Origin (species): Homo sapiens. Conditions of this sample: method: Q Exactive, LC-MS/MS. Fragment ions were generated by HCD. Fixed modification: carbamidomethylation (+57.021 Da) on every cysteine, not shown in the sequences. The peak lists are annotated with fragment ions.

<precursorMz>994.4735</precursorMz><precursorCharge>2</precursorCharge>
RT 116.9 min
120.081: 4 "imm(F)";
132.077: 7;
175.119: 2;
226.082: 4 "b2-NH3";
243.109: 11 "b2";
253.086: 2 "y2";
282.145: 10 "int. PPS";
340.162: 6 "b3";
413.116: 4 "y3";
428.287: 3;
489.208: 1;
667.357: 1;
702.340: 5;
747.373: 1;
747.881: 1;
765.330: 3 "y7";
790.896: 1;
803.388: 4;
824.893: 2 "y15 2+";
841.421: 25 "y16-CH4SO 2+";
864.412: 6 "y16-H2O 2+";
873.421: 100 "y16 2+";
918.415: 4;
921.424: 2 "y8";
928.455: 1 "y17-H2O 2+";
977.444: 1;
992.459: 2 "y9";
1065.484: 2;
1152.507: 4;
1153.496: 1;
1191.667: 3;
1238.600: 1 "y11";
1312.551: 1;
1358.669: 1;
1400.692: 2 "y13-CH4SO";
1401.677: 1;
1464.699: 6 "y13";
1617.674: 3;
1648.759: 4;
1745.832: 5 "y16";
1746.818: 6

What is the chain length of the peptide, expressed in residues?
Length: 18 residues.

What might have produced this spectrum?
NQPPSPEFVARPVGVCSM(+15.99) 0.99

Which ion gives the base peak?
The ion y16 2+ gives the peak at m/z 873.421; it corresponds to the last 16 residues (PPSPEFVARPVGVCSM), charge 2+.

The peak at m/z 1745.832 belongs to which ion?
At m/z 1745.832 the ion is y16, which denotes the last 16 residues (PPSPEFVARPVGVCSM), charge 1+.

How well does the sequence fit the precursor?
Calc. m/z 994.4719, error +1.6 ppm.

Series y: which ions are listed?
y2, y3, y7, y8, y9, y11, y13, y15 and y16.